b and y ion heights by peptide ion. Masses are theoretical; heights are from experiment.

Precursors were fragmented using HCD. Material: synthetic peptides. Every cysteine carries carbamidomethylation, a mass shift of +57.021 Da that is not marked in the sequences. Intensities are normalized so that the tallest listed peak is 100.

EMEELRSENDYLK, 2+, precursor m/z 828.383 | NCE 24
147.113 60 y1+
260.197 50 y2+
423.260 87 y3+
538.287 5 y4+
569.299 18 y9++
617.256 33 b10++
633.820 15 y10++
652.330 13 y5+
698.341 6 y11++
698.788 22 b11++
755.330 16 b12++
763.861 46 y12++
788.361 5 b6+
868.405 14 y7+
1004.435 17 b8+
1024.506 4 y8+
1233.505 100 b10+
1396.568 53 b11+
1509.653 47 b12+

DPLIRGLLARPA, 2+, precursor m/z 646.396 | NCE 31
187.108 2 y2+
213.087 1 b2+
326.171 1 b3+
343.209 1 y3+
383.235 1 b7++
414.246 1 y4+
427.272 1 y8++
439.255 1 b4+
483.814 1 y9++
527.330 1 y5+
540.356 1 y10++
553.346 5 b10++
588.882 100 y11++
595.356 1 b5+
601.872 1 b11++
640.414 1 y6+
697.436 2 y7+
765.462 1 b7+
853.537 1 y8+
878.546 1 b8+
949.583 1 b9+
966.621 1 y9+

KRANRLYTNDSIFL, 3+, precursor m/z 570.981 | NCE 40
132.102 18 y1+
279.170 24 y2+
285.203 2 b2+
313.696 2 b5++
356.240 2 b3+
370.238 1 b6++
451.770 2 b7++
470.283 1 b4+
502.293 1 b8++
559.315 8 b9++
594.313 1 y5+
616.828 100 b10++
621.330 1 y10++
626.385 1 b5+
660.344 42 b11++
716.886 10 b12++
790.421 2 b13++
1319.682 1 b11+

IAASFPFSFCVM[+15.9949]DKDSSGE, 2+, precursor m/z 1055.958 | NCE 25
185.128 12 b2+
256.166 13 b3+
292.114 2 y3+
343.198 15 b4+
379.146 3 y4+
490.266 44 b5+
494.173 2 y5+
587.319 4 b6+
622.268 8 y6+
734.387 6 b7+
737.295 11 y7+
811.329 100 y14++
821.419 3 b8+
866.889 5 b15++
884.330 18 y8+
884.863 40 y15++
910.405 8 b16++
928.379 22 y16++
953.921 6 b17++
963.898 37 y17++
968.488 4 b9+
982.432 5 b18++
983.399 11 y9+
999.416 7 y18++
1128.518 4 b10+
1143.429 21 y10+
1227.587 4 b11+
1290.498 16 y11+
1377.530 16 y12+
1524.598 6 y13+
1621.651 68 y14+
1768.719 1 y15+

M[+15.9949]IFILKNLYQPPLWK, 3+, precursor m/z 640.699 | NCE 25
147.113 7 y1+
261.127 32 b2+
272.168 1 y4++
320.694 13 y5++
333.192 6 y2+
384.724 2 y6++
408.195 20 b3+
438.754 3 b7++
446.276 1 y3+
466.255 2 y7++
495.296 5 b8++
521.279 10 b4+
543.329 6 y4+
576.828 3 b9++
634.363 7 b5+
640.382 98 y5+
640.857 21 b10++
643.866 8 y10++
689.384 1 b11++
700.408 23 y11++
756.951 19 y12++
762.458 4 b6+
768.440 19 y6+
830.485 100 y13++
876.501 8 b7+
887.027 6 y14++
931.504 17 y7+
989.585 11 b8+
1044.588 4 y8+
1152.649 6 b9+
1158.631 7 y9+
1280.707 2 b10+
1286.726 1 y10+

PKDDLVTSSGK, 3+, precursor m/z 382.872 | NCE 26
147.113 3 y1+
189.603 1 y4++
204.134 8 y2+
226.155 3 b2+
228.608 6 b4++
240.127 10 y5++
285.150 5 b5++
289.661 3 y6++
291.166 17 y3+
334.684 3 b6++
341.182 2 b3+
378.198 28 y4+
385.208 3 b7++
428.724 1 b8++
456.209 11 b4+
461.230 5 y9++
472.240 3 b9++
479.246 100 y5+
525.277 2 y10++
569.293 29 b5+
578.314 8 y6+
668.361 6 b6+
769.409 1 b7+

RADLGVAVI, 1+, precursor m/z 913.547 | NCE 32
228.146 13 b2+
343.172 100 b3+
456.257 15 b4+
612.346 13 b6+
683.383 16 b7+
782.452 27 b8+

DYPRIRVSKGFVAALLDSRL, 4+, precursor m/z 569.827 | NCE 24
132.102 7 y1+
288.203 1 y2+
302.177 20 y5++
358.719 16 y6++
375.235 32 y3+
394.237 4 y7++
429.756 2 y8++
473.602 14 b12+++
490.262 91 y4+
492.624 1 y14+++
497.281 25 b13+++
520.960 53 b14+++
558.320 3 b9++
558.654 90 b15+++
596.349 20 b16+++
603.346 100 y5+
634.386 1 y17+++
634.691 22 b17+++
660.365 6 b11++
709.899 15 b12++
715.736 2 b19+++
716.430 31 y6+
745.417 20 b13++
780.936 57 b14++
787.467 19 y7+
837.478 43 b15++
858.504 9 y8+

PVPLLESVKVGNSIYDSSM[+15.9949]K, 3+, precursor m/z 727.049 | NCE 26
147.113 2 y1+
197.128 33 b2+
294.181 1 b3+
381.180 1 y3+
407.265 2 b4+
468.212 6 y4+
520.349 2 b5+
583.239 3 y5+
649.392 1 b6+
672.827 2 y12++
722.361 2 y13++
736.424 1 b7+
746.303 9 y6+
765.877 6 y14++
830.398 11 y15++
886.940 21 y16++
943.482 7 y17++
943.499 7 b18++
946.419 1 y8+
992.009 100 y18++
1041.543 2 y19++
1060.462 2 y9+
1117.483 5 y10+
1216.551 3 y11+
1344.646 1 y12+

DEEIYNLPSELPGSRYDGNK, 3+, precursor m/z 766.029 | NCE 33
147.113 7 y1+
245.077 79 b2+
261.156 2 y2+
318.177 13 y3+
374.119 95 b3+
433.204 2 y4+
487.203 14 b4+
497.241 13 y9++
553.783 5 y10++
618.304 3 y11++
661.820 4 y12++
710.347 100 y13++
752.369 2 y6+
764.310 2 b6+
766.889 21 y14++
823.910 10 y15++
839.401 2 y7+
877.394 4 b7+
896.422 6 y8+
905.442 20 y16++
961.984 5 y17++
993.475 77 y9+
1026.505 2 y18++
1106.559 12 y10+
1235.601 4 y11+
1322.634 10 y12+
1419.686 38 y13+

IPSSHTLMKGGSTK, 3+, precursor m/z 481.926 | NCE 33
147.113 12 y1+
211.144 4 b2+
248.160 5 y2+
289.169 3 y6++
312.161 5 b6++
335.193 3 y3+
354.689 3 y7++
392.214 3 y4+
411.231 2 y8++
449.235 28 y5+
461.755 4 y9++
498.271 1 b9++
530.284 16 y10++
573.800 22 y11++
577.330 18 y6+
617.316 63 y12++
623.315 10 b6+
665.843 100 y13++
708.371 23 y7+
821.455 16 y8+
922.503 24 y9+
1059.562 5 y10+
1146.594 2 y11+
1233.626 1 y12+

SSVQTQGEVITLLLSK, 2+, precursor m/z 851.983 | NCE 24
147.113 5 y1+
175.071 5 b2+
234.145 25 y2+
274.140 14 b3+
347.229 30 y3+
402.198 30 b4+
460.313 27 y4+
503.246 23 b5+
573.397 10 y5+
600.864 2 y11++
631.305 16 b6+
651.387 5 y12++
674.445 30 y6+
688.326 5 b7+
715.417 36 y13++
764.951 19 y14++
787.529 30 y7+
808.467 1 y15++
817.369 6 b8+
886.597 27 y8+
916.437 8 b9+
1015.640 15 y9+
1029.521 6 b10+
1072.661 100 y10+
1130.569 2 b11+
1200.720 51 y11+
1243.653 3 b12+
1301.767 78 y12+
1356.737 5 b13+
1429.826 16 y13+
1469.821 2 b14+
1528.895 1 y14+
1556.853 1 b15+